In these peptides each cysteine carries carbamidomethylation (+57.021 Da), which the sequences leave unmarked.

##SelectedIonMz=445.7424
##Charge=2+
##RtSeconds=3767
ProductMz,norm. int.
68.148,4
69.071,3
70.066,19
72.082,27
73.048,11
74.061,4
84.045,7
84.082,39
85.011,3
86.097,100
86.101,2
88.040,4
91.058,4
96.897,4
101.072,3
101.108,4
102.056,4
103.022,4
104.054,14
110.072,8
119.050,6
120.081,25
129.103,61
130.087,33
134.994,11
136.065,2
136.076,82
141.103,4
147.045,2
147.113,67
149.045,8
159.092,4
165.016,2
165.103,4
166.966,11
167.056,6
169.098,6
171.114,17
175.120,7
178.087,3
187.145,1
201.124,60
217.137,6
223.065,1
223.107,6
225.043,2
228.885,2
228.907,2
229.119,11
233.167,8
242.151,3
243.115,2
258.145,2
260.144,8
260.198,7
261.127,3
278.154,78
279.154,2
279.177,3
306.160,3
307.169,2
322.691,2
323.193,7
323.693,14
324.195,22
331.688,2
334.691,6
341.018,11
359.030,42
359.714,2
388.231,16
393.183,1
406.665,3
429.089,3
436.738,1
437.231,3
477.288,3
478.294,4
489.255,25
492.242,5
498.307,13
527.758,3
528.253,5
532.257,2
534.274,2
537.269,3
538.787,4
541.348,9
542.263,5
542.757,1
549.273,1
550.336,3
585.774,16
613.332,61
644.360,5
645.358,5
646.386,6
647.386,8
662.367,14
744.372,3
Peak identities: immonium L/I 86.097 | y2+ 278.154 | y1+ 147.113 | y1-H2O+ 129.103 | b5+ 613.332 | a2+ 201.124 | immonium K-NH3 84.082 | y1-NH3+ 130.087 | b3-H2O+ 324.195 | y6++ 388.231 | immonium M 104.054 | y5+ 662.367 | b4+ 498.307 | b2+ 229.119 | y2-H2O+ 260.144 | y5-H2O+ 644.360 | a1+ 88.040 | immonium K 101.108 | y2-NH3+ 261.127 | precursor-NH3++ 437.231 | b6+ 744.372 | b5++ 307.169 | y4-NH3+ 532.257 | y5++ 331.688 | y3+ 393.183 | precursor-H2O++ 436.738
Call: DLLRDMK, high
Mods: none | Theoretical neutral mass: 889.4691 Da | Precursor mass error: +1.2 ppm | Bond coverage: 5 of 6 | Protein: Ribonuclease T2-B (Rnaset2b, C0HKG6) | Position in protein: 92-98 | Species: Mus musculus | Measured neutral mass: 889.470 Da

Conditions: Origin (species): Mus musculus. enzyme=trypsin. MS2 spectra: HCD, acquired on Q Exactive.